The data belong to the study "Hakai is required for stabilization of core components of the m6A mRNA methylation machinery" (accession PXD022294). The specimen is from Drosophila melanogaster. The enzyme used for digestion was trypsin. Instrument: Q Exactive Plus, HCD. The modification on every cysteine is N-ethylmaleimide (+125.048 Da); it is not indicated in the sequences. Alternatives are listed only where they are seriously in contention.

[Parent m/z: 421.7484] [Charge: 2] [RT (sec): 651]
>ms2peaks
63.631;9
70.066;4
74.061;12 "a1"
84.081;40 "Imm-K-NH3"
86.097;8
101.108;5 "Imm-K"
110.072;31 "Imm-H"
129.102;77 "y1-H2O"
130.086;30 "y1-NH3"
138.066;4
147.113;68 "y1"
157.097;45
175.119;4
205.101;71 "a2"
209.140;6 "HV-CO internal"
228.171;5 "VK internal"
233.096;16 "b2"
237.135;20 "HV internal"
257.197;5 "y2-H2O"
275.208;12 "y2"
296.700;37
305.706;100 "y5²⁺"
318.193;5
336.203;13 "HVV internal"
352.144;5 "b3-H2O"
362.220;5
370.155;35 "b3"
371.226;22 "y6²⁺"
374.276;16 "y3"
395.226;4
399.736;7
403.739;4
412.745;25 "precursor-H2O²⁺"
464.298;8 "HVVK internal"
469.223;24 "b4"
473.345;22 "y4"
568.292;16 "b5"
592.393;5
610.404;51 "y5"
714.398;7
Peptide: TMHVVKK
Confidence: high, 99%
PTMs: none
Cleavages seen: 6 of 6
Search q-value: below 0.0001
Taxon: Drosophila melanogaster